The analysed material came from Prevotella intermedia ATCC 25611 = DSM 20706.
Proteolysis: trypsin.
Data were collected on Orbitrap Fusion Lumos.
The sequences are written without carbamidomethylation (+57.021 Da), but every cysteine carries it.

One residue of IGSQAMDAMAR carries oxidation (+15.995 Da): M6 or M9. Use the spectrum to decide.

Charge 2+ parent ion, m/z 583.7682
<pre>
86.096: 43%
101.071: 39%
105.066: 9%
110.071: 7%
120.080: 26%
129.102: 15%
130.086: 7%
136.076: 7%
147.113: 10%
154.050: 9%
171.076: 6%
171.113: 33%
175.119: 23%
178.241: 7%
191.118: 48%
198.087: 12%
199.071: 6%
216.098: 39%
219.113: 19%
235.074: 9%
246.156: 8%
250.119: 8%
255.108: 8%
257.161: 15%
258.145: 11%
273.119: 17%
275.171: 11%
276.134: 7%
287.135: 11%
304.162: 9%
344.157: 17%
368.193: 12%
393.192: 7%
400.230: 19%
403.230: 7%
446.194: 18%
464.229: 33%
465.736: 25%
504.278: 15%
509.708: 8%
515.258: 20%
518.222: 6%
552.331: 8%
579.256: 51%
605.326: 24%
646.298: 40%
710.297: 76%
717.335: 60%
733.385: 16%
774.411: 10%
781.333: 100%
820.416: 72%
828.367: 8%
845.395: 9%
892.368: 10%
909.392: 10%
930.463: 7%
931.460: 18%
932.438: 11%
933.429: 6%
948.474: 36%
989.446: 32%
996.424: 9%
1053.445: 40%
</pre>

Agreement with y3 at 393.192, y4 at 464.229 and y5 at 579.256 is found for M9 but not for M6. Site: M9. Peptide: IGSQAMDAM(+15.99)AR.

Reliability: 99%
Fragment matches: 86.10 (imm. L/I), 101.07 (imm. Q), 171.11 (b2), 175.12 (y1), 246.16 (y2), 255.11 (internal GSQ-H2O), 258.15 (b3), 273.12 (internal GSQ), 287.14 (internal SQA), 344.16 (internal GSQA), 368.19 (b4-H2O), 393.19 (y3), 400.23 (y4-CH4SO), 446.19 (y8-H2O^2+), 464.23 (y4), 515.26 (y5-CH4SO), 518.22 (y10-H2O^2+), 579.26 (y5), 646.30 (y6-CH4SO), 710.30 (y6), 717.34 (y7-CH4SO), 781.33 (y7), 845.40 (y8-CH4SO), 892.37 (y8-NH3), 909.39 (y8), 989.45 (y10-CH4SO), 996.42 (y9), 1053.45 (y10)
Another precursor seems to contribute: AFQSQTTVER (2+, m/z 583.79): 219.11 (b2), 304.16 (y2), 403.23 (y3), 504.28 (y4), 605.33 (y5), 733.39 (y6), 820.42 (y7), 948.47 (y8)